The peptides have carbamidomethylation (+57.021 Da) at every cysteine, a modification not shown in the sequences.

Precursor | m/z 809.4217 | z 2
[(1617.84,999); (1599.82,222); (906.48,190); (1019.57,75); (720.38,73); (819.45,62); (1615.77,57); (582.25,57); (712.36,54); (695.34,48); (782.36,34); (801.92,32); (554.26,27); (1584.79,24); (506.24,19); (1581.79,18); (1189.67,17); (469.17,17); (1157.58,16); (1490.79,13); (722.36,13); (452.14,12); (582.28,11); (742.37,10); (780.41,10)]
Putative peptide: QGQDGLLSVK[hydroxyisobutyryl]ETEK
Assignment confidence: low
Neutral mass: 1616.829 Da
Ions assigned: 469.17 b5-NH3+; 506.24 y4+; 582.25 b6-NH3+; 695.34 b7-NH3+; 712.36 b7+; 720.38 y5+; 782.36 b8-NH3+; 819.45 y6+; 906.48 y7+; 1019.57 y8+; 1189.67 y10+; 1617.84 precursor+

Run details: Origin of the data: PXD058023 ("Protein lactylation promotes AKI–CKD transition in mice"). Sample from Mus musculus. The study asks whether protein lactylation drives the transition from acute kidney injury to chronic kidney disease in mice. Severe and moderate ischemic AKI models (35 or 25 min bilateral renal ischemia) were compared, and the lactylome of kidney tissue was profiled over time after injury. Protein cleavage by trypsin. What were the spectra measured on? timsTOF Pro. The peak lists were processed by MaxQuant, which moves fragments of known charge to their 1+ m/z.